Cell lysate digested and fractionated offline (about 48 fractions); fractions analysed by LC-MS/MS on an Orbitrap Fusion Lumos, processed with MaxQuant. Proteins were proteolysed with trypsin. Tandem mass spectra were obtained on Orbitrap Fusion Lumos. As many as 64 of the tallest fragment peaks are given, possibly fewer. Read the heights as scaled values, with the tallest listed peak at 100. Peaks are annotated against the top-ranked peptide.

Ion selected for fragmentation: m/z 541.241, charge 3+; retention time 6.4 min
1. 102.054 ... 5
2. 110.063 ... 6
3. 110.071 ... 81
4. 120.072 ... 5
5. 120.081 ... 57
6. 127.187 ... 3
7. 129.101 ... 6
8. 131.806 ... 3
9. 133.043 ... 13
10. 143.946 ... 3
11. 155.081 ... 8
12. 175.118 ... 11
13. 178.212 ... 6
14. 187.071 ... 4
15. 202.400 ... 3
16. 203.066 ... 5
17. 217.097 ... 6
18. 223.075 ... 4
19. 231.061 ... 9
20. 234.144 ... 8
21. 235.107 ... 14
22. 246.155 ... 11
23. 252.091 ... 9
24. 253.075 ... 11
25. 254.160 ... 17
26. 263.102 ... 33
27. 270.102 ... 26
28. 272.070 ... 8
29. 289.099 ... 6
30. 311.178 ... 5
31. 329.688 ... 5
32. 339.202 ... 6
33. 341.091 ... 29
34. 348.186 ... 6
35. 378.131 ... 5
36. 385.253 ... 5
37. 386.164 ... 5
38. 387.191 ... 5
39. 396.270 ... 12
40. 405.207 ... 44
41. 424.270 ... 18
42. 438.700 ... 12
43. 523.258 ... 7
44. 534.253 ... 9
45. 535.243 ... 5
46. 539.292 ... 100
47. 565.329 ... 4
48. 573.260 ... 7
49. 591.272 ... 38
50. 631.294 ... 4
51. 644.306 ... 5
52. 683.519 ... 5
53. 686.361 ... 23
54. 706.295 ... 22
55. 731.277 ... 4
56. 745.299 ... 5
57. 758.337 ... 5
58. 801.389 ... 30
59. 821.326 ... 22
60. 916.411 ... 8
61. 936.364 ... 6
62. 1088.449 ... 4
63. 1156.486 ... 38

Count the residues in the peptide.
Residues: 15.

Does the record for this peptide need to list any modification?
No modifications to list.

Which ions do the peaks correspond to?
102.054 [imm. E] | 120.081 [imm. F] | 129.101 [y1-H2O] | 155.081 [internal-PG] | 187.071 [internal-GE] | 203.066 [internal-DD-CO] | 231.061 [internal-DD] | 234.144 [y2] | 235.107 [internal-DF-CO] | 254.160 [b2] | 263.102 [internal-DF] | 311.178 [b3] | 348.186 [y3] | 378.131 [internal-DFD] | 396.270 [a4] | 405.207 [y4] | 424.270 [b4] | 534.253 [y5] | 535.243 [precursor-H2O³⁺] | 539.292 [b5] | 573.260 [y6-H2O] | 591.272 [y6] | 686.361 [b6] | 706.295 [y7] | 801.389 [b7] | 821.326 [y8] | 916.411 [b8] | 936.364 [y9] | 1088.449 [b10]

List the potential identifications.
RPGLDFDDDGEGNSK
Confidence: near certain, 99%

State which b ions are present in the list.
b2, b3, b4, b5, b6, b7, b8 and b10.

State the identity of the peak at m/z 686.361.
Assignment for m/z 686.361: b6, i.e. the first 6 residues (RPGLDF), charge 1+.